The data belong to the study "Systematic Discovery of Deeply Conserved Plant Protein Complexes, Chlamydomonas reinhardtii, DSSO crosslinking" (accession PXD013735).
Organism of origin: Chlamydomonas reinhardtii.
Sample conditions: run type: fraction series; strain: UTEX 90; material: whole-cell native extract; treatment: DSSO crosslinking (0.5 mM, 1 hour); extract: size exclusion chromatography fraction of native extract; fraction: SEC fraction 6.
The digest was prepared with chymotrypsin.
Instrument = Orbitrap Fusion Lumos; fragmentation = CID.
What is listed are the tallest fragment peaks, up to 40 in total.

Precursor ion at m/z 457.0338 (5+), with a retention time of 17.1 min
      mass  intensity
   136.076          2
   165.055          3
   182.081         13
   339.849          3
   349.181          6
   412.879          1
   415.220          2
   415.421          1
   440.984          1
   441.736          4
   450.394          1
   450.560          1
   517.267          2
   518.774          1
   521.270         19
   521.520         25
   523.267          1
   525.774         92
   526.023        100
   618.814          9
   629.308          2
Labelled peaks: 182.081 y1 +Y; 618.814 y11^2; 412.879 y11^3; 441.736 b9^2; 523.267 b10^2 +Y; 349.181 b10^3; 629.308 b12^2 +PD; 136.076 immonium Y
Leading candidate: GGNRGRGQVYPDGKKSNNTIY - 0.60